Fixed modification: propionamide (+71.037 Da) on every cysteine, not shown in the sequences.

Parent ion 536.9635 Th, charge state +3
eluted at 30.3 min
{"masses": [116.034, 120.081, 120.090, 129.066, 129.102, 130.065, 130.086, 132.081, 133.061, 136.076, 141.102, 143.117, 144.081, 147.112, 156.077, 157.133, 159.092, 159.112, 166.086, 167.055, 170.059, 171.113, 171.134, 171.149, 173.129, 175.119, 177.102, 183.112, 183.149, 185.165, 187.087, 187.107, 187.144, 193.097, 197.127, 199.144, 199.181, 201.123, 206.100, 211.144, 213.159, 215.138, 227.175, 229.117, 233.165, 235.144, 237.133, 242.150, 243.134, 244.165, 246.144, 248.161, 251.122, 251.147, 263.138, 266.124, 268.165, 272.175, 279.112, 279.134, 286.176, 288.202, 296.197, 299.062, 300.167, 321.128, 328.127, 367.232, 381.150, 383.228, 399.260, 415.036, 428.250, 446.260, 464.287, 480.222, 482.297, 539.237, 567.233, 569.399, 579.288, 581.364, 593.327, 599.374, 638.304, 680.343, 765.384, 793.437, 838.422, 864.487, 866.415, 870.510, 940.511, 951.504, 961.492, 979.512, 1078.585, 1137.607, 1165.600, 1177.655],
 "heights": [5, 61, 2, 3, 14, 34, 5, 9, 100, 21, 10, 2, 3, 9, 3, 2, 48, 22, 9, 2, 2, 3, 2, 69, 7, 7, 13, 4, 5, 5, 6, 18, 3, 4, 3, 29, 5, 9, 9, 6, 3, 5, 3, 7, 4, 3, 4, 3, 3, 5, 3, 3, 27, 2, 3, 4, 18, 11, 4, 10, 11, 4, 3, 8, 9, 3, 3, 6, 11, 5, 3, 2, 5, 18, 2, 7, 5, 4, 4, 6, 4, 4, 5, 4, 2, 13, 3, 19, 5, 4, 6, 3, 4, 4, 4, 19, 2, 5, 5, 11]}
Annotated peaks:
| m/z | ion |
|---|---|
| 133.061 | y1 |
| 246.144 | y2 |
| 199.144 | b2 |
| 286.176 | b3 |
| 599.374 | b6 |
| 1177.655 | b11 |
| 116.034 | y1-NH3 |
| 229.117 | y2-NH3 |
| 268.165 | b3-H2O |
| 367.232 | b4-H2O |
| 581.364 | b6-H2O |
| 171.149 | a2 |
| 381.150 | internal-HQD |
| 399.260 | internal-VSVL |
| 480.222 | internal-VHQD |
| 567.233 | internal-HQDW |
| 159.092 | immonium W |
Possible sequences:
1. VVSVLTVVHQDWLN	good
Bonds covered: 6 of 13
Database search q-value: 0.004
Source protein: Immunoglobulin heavy constant gamma 2 (IGHG2, P01859)
Termini: one end was not made by the enzyme

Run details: Source organism: Homo sapiens. Experimental condition: material: cerebral thrombus; clinical group: acute ischemic stroke with large vessel occlusion; treatment: mechanical thrombectomy; extract: gel portion 130-40 kDa, in-gel tryptic digest. The protease here was trypsin. Fragmentation by HCD; spectra measured on Q Exactive.